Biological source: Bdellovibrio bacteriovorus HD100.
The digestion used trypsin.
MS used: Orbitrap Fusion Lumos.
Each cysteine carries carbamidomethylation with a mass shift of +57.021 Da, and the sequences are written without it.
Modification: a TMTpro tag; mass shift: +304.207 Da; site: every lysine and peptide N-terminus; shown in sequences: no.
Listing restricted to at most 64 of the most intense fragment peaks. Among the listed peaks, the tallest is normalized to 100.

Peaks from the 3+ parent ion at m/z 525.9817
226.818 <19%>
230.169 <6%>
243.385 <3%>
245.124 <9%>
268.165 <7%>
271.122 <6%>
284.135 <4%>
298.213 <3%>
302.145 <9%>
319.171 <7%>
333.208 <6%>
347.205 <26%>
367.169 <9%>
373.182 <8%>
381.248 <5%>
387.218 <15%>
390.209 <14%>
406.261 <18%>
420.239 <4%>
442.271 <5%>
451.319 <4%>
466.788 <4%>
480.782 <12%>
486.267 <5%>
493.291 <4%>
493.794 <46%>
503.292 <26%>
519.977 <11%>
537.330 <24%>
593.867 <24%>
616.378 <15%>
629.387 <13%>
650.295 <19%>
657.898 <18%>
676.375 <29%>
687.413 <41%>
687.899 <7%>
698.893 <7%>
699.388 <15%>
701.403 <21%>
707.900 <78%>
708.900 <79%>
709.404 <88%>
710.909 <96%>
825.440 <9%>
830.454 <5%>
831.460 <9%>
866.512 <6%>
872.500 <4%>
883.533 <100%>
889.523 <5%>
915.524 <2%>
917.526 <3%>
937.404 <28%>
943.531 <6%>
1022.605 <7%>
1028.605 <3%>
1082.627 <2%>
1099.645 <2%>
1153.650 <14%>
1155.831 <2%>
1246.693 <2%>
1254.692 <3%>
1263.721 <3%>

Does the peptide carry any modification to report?
Negative.

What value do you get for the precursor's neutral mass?
With 1.00728 as the proton mass, (m/z − 1.00728) × 3 = 1574.923 Da.

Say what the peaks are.
* 319.17 = y3+ +GSR
* 390.21 = y4+ +A
* 503.29 = y5+ +L
* 616.38 = y6+ +I
* 687.41 = y7+ +A
* 883.53 = y9+ +PV
* 442.27 = y9++
* 406.26 = b1+ +T
* 347.21 = b3++ +MR
* 889.52 = b5+ +PV
* 480.78 = b6++ +A
* 537.33 = b7++ +I
* 593.87 = b8++ +L
* 629.39 = b9++ +A
* 657.90 = b10++ +G
* 245.12 = y2-NH3+
* 302.15 = y3-NH3+
* 373.18 = y4-NH3+
* 486.27 = y5-NH3+
* 866.51 = y9-NH3+
* 1022.61 = y10-NH3+
* 1153.65 = y11-NH3+
* 676.38 = b3-NH3+
* 387.22 = b4-NH3++
* 872.50 = b5-NH3+
* 943.53 = b6-NH3+
* 519.98 = p-H2O+++
* 268.17 = internal PVA
* 298.21 = internal AIL
* 381.25 = internal PVAI

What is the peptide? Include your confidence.
TMRPVAILAGSR (confidence 99%)

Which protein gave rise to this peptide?
Acetyl-CoA acyltransferase (Bd2070, Q6MLE2), residues 6 to 17.

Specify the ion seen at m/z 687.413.
m/z 687.413 = y7+; the last 7 residues (AILAGSR), charge 1+.

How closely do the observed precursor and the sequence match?
That is an error of -1.2 ppm, since the calculated m/z is 525.9823.

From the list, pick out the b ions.
b1, b3, b5, b6, b7, b8, b9 and b10.